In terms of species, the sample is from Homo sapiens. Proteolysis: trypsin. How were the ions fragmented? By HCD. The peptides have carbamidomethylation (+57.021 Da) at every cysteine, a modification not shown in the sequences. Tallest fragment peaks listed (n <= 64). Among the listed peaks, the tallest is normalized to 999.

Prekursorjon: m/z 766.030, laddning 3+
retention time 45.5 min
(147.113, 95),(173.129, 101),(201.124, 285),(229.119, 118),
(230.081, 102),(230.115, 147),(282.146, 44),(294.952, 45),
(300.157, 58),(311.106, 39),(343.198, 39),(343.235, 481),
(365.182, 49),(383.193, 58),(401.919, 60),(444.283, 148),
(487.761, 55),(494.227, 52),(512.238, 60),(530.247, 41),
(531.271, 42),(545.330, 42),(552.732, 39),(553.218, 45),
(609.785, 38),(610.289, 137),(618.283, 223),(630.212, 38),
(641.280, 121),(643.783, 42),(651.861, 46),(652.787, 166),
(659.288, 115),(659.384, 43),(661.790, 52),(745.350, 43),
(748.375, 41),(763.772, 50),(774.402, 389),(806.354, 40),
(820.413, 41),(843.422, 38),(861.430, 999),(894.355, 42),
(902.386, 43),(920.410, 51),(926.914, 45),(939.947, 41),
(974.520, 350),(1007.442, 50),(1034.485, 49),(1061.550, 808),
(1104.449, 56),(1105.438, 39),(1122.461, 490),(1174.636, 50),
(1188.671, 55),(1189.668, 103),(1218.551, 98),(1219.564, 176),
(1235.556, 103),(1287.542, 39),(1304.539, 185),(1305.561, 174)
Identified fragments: 147.113 [y1] | 343.235 [y3] | 444.283 [y4] | 545.330 [y5] | 659.384 [y6] | 774.402 [y7] | 861.430 [y8] | 974.520 [y9] | 487.761 [y9²⁺] | 1061.550 [y10] | 531.271 [y10²⁺] | 1174.636 [y11] | 1034.485 [y19²⁺] | 229.119 [b2] | 300.157 [b3] | 530.247 [b5] | 659.288 [b6] | 806.354 [b7] | 920.410 [b8] | 1007.442 [b9] | 1122.461 [b10] | 1235.556 [b11] | 843.422 [y8-H2O] | 939.947 [y17-NH3²⁺] | 282.146 [b3-H2O] | 383.193 [b4-H2O] | 512.238 [b5-H2O] | 641.280 [b6-H2O] | 902.386 [b8-H2O] | 1104.449 [b10-H2O] | 1105.438 [b10-NH3] | 1305.561 [b12-NH3] | 201.124 [a2]
Leading candidate: EVATEEFNSDISLSDNTTPVK 0.99
Modified residues: none | Molecular formula: C97H154N24O40 | Bond coverage: 17 of 20 | Organism: Homo sapiens | Observed mass: 2295.068 Da | Residues whose order the peaks leave open: E1-V2, T4-E5, P19-V20